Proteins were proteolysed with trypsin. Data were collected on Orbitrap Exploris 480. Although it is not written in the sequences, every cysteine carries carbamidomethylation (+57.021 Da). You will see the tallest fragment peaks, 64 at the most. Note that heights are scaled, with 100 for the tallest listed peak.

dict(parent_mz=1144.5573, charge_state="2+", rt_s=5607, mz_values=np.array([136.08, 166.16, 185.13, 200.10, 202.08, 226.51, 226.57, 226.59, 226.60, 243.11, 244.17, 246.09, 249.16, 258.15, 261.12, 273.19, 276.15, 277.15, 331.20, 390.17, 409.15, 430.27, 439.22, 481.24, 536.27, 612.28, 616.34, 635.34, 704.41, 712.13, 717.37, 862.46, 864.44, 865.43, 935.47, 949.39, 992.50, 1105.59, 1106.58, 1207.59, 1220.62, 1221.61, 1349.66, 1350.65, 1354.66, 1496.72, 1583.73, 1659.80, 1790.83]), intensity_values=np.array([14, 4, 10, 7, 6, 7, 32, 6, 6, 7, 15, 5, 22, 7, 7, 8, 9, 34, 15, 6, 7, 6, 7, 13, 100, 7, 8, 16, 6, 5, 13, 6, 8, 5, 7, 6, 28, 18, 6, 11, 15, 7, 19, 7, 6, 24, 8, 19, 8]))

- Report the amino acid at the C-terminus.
  It is lysine (K).

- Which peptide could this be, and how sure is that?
  - LAAQNMYFEDIGAFTGEVSPK (very likely)

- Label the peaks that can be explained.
  244.17	y2
331.20	y3
430.27	y4
616.34	y6
717.37	y7
864.44	y8
935.47	y9
992.50	y10
1105.59	y11
1220.62	y12
1349.66	y13
1496.72	y14
1659.80	y15
1790.83	y16
185.13	b2
481.24	b5-NH3
612.28	b6-NH3
136.08	Imm-Y

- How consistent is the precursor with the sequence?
  Since the calculated m/z is 1144.5488, the error works out to +7.4 ppm.

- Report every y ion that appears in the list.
  y2, y3, y4, y6, y7, y8, y9, y10, y11, y12, y13, y14, y15 and y16.

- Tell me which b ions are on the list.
  b2.

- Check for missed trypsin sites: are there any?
  No site was missed.